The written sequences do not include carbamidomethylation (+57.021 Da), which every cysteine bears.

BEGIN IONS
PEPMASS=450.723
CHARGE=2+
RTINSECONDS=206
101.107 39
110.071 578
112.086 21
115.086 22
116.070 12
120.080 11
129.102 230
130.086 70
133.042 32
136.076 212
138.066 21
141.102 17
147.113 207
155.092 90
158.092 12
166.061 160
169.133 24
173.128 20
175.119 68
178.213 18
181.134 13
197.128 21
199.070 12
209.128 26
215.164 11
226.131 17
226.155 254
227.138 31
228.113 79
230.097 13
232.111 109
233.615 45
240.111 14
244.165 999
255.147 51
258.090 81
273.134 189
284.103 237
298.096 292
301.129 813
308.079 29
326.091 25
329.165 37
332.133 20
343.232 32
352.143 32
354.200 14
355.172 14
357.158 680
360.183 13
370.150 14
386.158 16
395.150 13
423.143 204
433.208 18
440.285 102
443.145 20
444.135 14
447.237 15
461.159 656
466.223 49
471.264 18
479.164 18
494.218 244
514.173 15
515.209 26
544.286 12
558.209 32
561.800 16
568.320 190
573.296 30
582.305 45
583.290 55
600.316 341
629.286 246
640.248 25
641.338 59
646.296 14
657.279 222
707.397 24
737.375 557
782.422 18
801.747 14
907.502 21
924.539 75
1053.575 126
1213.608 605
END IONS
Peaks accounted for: y2 = 244.17, b2 = 301.13, int(CPV) = 357.16, b3 = 461.16, H immonium = 110.07, y6 = 737.38, y5 = 600.32, int(HC) = 298.10, y2-H2O = 226.16, a5 = 629.29, int(HCPV) = 494.22, y1-H2O = 129.10, b5 = 657.28, Y immonium = 136.08, y1 = 147.11, a2 = 273.13, y4 = 440.29, int(CP) = 258.09, y1-NH3 = 130.09, y5-NH3 = 583.29, K immonium = 101.11, y3 = 343.23, C(cam) immonium = 133.04, b4 = 558.21, y2-NH3 = 227.14, int(PV-CO) = 169.13, int(PV) = 197.13, b3-H2O = 443.15, int(HCP) = 395.15, int(CP-CO) = 230.10
Assignment: YHCPVPK [firm]
Formula: C41H61N11O10S | Calculated mass: 899.4324 Da | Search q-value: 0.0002 | Observed mass: 899.431 Da

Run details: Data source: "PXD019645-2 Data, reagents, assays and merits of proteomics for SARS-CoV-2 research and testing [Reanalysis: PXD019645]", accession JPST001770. The protease used was trypsin. What were the spectra measured on? Orbitrap Fusion Lumos.